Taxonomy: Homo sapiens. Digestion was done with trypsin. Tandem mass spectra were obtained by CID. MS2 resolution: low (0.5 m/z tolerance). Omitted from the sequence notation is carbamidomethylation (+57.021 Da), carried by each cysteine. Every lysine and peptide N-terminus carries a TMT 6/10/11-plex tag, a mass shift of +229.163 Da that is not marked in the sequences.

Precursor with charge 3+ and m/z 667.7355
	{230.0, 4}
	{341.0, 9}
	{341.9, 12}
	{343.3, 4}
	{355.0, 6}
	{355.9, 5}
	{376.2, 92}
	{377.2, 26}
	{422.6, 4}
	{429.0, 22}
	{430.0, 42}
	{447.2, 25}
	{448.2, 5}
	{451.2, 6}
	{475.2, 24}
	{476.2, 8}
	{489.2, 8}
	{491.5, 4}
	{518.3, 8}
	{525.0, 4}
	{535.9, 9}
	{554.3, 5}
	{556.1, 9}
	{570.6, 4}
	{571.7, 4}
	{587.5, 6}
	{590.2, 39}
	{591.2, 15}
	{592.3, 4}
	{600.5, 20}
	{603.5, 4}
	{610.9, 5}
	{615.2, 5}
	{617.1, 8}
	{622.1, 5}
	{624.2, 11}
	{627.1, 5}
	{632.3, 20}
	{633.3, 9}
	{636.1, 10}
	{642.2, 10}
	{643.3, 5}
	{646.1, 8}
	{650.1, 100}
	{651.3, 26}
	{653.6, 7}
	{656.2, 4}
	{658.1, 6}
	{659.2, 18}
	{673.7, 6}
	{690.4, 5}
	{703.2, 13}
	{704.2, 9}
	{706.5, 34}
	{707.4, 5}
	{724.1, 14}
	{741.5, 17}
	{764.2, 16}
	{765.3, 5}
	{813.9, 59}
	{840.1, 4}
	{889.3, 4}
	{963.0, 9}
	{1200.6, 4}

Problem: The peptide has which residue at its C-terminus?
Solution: K, that is, lysine.

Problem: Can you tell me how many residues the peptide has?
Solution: 14 residues.

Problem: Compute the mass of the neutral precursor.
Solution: The m/z less the proton mass (1.00728), all multiplied by 3, is 2000.185 Da.

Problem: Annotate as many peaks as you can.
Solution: y1+ +K at 376.2, y2+ +V at 475.2, y3+ +D at 590.2, y4+ +L at 703.2, y8++ at 587.5, b1+ +I at 343.3, b5+ at 741.5, b8++ +SLE at 535.9, b9++ +E at 600.5, b10++ +V at 650.1, b11++ +L at 706.5, b13++ +DV at 813.9, b12++ or y12-H2O++ at 764.2, y1+ M+1 at 377.2, y2+ M+1 at 476.2, y3+ M+1 at 591.2

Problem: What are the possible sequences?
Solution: ILGLDSLEEVLDVK
Match probability: 99%

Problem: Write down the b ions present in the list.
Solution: b1, b5, b8, b9, b10, b11 and b13.